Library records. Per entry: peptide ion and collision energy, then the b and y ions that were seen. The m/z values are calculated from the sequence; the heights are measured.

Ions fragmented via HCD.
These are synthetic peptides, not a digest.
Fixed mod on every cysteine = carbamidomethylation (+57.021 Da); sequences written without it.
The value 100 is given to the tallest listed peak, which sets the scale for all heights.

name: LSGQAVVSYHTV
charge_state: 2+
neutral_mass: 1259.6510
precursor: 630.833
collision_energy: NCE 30
mz: [110.071, 118.086, 201.123, 219.134, 356.193, 386.203, 457.241, 519.256, 521.769, 556.309, 574.291, 606.288, 705.357, 804.425, 875.462, 1042.532, 1060.542, 1147.574]
intensity: [20, 15, 62, 6, 65, 26, 25, 21, 7, 16, 6, 85, 100, 65, 86, 7, 28, 24]
ann: ["imm(H)", "y1", "b2", "y2", "y3", "b4", "b5", "y4", "b10^2+", "b6", "y11^2+", "y5", "y6", "y7", "y8", "b10", "y10", "y11"]

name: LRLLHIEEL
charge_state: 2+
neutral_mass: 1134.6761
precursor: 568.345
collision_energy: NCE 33
mz: [132.102, 261.145, 270.192, 317.213, 373.755, 383.277, 390.187, 438.277, 496.361, 502.798, 511.803, 633.419, 640.330, 746.504, 875.546, 1004.589, 1022.599]
intensity: [12, 4, 4, 55, 21, 2, 3, 59, 19, 37, 5, 100, 4, 21, 14, 4, 1]
ann: ["y1", "y2", "b2", "b5^2+", "b6^2+", "b3", "y3", "b7^2+", "b4", "b8^2+", "y8^2+", "b5", "y5", "b6", "b7", "b8", "y8"]

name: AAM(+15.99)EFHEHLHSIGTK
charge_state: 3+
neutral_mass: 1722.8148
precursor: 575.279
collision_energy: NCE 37
mz: [143.081, 147.113, 248.160, 290.117, 305.182, 321.682, 378.224, 418.266, 419.159, 446.754, 505.298, 511.275, 541.740, 579.804, 610.269, 642.357, 653.339, 717.860, 755.441, 791.378, 826.896, 832.329, 892.500, 969.388, 1021.543, 1158.601]
intensity: [86, 70, 29, 15, 95, 37, 9, 46, 9, 10, 100, 10, 12, 78, 20, 93, 64, 59, 42, 28, 8, 12, 60, 10, 45, 14]
ann: ["b2", "y1", "y2", "b3", "y3", "y6^2+", "y7^2+", "y4", "b4", "y8^2+", "y5", "y9^2+", "b9^2+", "y10^2+", "b10^2+", "y6", "y11^2+", "y12^2+", "y7", "y13^2+", "y14^2+", "b7", "y8", "b8", "y9", "y10"]

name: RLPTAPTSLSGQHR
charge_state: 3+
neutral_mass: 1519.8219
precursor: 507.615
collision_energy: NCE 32
mz: [175.119, 249.133, 270.192, 292.649, 312.178, 318.695, 349.191, 369.219, 392.707, 440.236, 443.230, 468.293, 491.757, 497.258, 539.330, 584.290, 697.374, 737.430, 784.406, 824.462, 885.454, 937.547, 982.506]
intensity: [11, 2, 4, 11, 6, 4, 4, 3, 5, 4, 2, 11, 13, 33, 100, 95, 25, 12, 41, 26, 21, 3, 8]
ann: ["y1", "y4^2+", "b2", "y5^2+", "y2", "b6^2+", "y6^2+", "b7^2+", "y7^2+", "y3", "y8^2+", "b4", "y9^2+", "y4", "b5", "y5", "y6", "b7", "y7", "b8", "y8", "b9", "y9"]

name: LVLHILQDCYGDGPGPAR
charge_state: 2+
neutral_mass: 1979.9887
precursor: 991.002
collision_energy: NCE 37
mz: [175.119, 213.160, 326.244, 463.303, 497.283, 554.305, 576.387, 689.471, 726.353, 828.383, 889.416, 1049.447, 1164.474, 1292.532, 1405.616, 1518.701, 1655.760]
intensity: [11, 13, 2, 31, 7, 100, 12, 2, 6, 2, 4, 20, 10, 14, 34, 16, 2]
ann: ["y1", "b2", "b3", "b4", "y5", "y6", "b5", "b6", "y8", "y15^2+", "y9", "y10", "y11", "y12", "y13", "y14", "y15"]

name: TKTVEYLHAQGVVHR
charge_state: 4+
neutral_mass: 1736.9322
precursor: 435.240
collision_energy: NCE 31
mz: [156.593, 175.119, 206.127, 230.150, 255.661, 280.158, 284.172, 301.835, 312.178, 331.198, 339.530, 348.201, 383.720, 393.884, 411.246, 430.266, 443.238, 452.249, 469.921, 486.761, 503.604, 508.791, 510.315, 522.280, 546.302, 559.309, 567.336, 586.309, 590.323, 614.820, 654.844, 664.354, 695.395, 704.378, 722.372, 754.902, 766.432, 835.456, 903.491, 1016.575]
intensity: [16, 65, 23, 55, 2, 2, 4, 12, 87, 10, 2, 2, 9, 3, 99, 6, 4, 100, 4, 6, 2, 27, 8, 4, 3, 6, 35, 7, 33, 19, 85, 2, 25, 16, 4, 3, 41, 3, 14, 3]
ann: ["y2^2+", "y1", "y3^2+", "b2", "y4^2+", "b5^2+", "y5^2+", "y8^3+", "y2", "b3", "y9^3+", "y6^2+", "y7^2+", "y10^3+", "y3", "b4", "b12^3+", "y8^2+", "y12^3+", "b8^2+", "y13^3+", "y9^2+", "y4", "b9^2+", "y14^3+", "b5", "y5", "b10^2+", "y10^2+", "b11^2+", "y11^2+", "b12^2+", "y6", "y12^2+", "b6", "y13^2+", "y7", "b7", "y8", "y9"]

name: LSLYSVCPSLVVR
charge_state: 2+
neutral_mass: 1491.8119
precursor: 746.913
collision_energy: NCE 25
mz: [175.119, 201.123, 274.187, 314.207, 373.256, 415.731, 465.266, 477.271, 486.340, 508.781, 564.303, 573.372, 590.313, 646.855, 663.371, 670.425, 690.371, 823.402, 830.455, 929.524, 1016.556, 1179.619, 1292.703, 1379.735]
intensity: [4, 10, 4, 17, 6, 3, 2, 9, 1, 2, 5, 2, 16, 12, 6, 65, 1, 5, 100, 43, 92, 39, 5, 2]
ann: ["y1", "b2", "y2", "b3", "y3", "y7^2+", "y8^2+", "b4", "y4", "y9^2+", "b5", "y5", "y10^2+", "y11^2+", "b6", "y6", "y12^2+", "b7", "y7", "y8", "y9", "y10", "y11", "y12"]

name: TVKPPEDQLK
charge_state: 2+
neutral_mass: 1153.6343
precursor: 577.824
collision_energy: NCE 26
mz: [147.113, 201.123, 329.218, 388.255, 413.719, 426.271, 477.766, 729.378, 767.393, 826.430, 895.452, 954.525, 1008.536]
intensity: [2, 7, 4, 2, 10, 2, 51, 6, 1, 100, 2, 11, 2]
ann: ["y1", "b2", "b3", "y3", "y7^2+", "b4", "y8^2+", "y6", "b7", "y7", "b8", "y8", "b9"]

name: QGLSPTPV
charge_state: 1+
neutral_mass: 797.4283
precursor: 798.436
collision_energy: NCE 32
mz: [186.087, 215.139, 299.171, 316.187, 386.203, 413.239, 483.256, 500.271, 584.304]
intensity: [5, 100, 19, 7, 14, 23, 2, 9, 12]
ann: ["b2", "y2", "b3", "y3", "b4", "y4", "b5", "y5", "b6"]

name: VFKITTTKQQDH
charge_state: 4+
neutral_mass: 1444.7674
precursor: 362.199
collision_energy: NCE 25
mz: [156.077, 264.114, 271.104, 328.162, 378.685, 399.162, 400.551, 429.209, 449.574, 479.733, 527.221, 536.275, 600.323, 655.316, 756.363, 857.411, 958.459]
intensity: [13, 1, 4, 4, 8, 3, 14, 17, 100, 32, 4, 61, 15, 4, 4, 4, 2]
ann: ["y1", "y4^2+", "y2", "y5^2+", "y6^2+", "y3", "y10^3+", "y7^2+", "y11^3+", "y8^2+", "y4", "y9^2+", "y10^2+", "y5", "y6", "y7", "y8"]

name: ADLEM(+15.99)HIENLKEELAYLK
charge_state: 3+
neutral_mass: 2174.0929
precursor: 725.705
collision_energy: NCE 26
mz: [147.113, 187.071, 260.197, 300.155, 423.260, 429.198, 494.297, 497.284, 535.235, 553.826, 576.233, 591.777, 607.381, 610.848, 655.824, 675.369, 713.292, 731.911, 736.424, 784.867, 800.441, 826.376, 841.409, 865.467, 873.958, 876.927, 938.480, 955.419, 958.459, 993.562, 995.022, 1015.001, 1052.535, 1069.462, 1182.546, 1220.688, 1349.731]
intensity: [65, 21, 29, 21, 17, 23, 15, 29, 8, 17, 10, 12, 19, 40, 15, 33, 15, 40, 19, 12, 71, 21, 10, 100, 79, 35, 54, 15, 38, 31, 31, 12, 6, 19, 44, 6, 6]
ann: ["y1", "b2", "y2", "b3", "y3", "b4", "y4", "y8^2+", "b9^2+", "y9^2+", "b5", "b10^2+", "y5", "y10^2+", "b11^2+", "y11^2+", "b6", "y12^2+", "y6", "b13^2+", "y13^2+", "b7", "b14^2+", "y7", "y14^2+", "b15^2+", "y15^2+", "b8", "b16^2+", "y8", "y16^2+", "b17^2+", "y17^2+", "b9", "b10", "y10", "y11"]

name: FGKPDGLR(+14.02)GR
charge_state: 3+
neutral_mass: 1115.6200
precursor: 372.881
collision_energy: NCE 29
mz: [175.119, 205.097, 232.140, 286.685, 344.198, 392.725, 456.772, 485.283, 572.363, 784.442]
intensity: [2, 2, 2, 53, 4, 100, 11, 56, 3, 2]
ann: ["y1", "b2", "y2", "y5^2+", "y6^2+", "y7^2+", "y8^2+", "y9^2+", "y5", "y7"]

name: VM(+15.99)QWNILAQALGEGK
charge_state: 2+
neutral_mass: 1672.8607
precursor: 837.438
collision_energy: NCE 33
mz: [147.113, 204.134, 247.111, 333.177, 375.170, 390.198, 503.282, 561.249, 574.320, 675.292, 702.378, 773.415, 788.376, 886.499, 901.460, 972.497, 999.583, 1113.626, 1299.706, 1427.764]
intensity: [15, 57, 77, 13, 57, 88, 52, 15, 62, 8, 27, 84, 14, 100, 4, 4, 30, 53, 37, 13]
ann: ["y1", "y2", "b2", "y3", "b3", "y4", "y5", "b4", "y6", "b5", "y7", "y8", "b6", "y9", "b7", "b8", "y10", "y11", "y12", "y13"]

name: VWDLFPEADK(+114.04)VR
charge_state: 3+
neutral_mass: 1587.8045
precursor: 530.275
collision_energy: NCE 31
mz: [175.119, 258.666, 274.187, 286.155, 316.180, 351.698, 401.182, 464.746, 514.266, 516.325, 538.280, 631.352, 652.336, 661.334, 702.389, 745.375, 758.387, 831.432, 928.485, 1075.553, 1188.637]
intensity: [6, 1, 8, 18, 2, 5, 29, 100, 10, 10, 25, 26, 2, 13, 46, 2, 1, 23, 86, 8, 1]
ann: ["y1", "y3^2+", "y2", "b2", "y4^2+", "y5^2+", "b3", "y7^2+", "b4", "y3", "y8^2+", "y4", "y10^2+", "b5", "y5", "y11^2+", "b6", "y6", "y7", "y8", "y9"]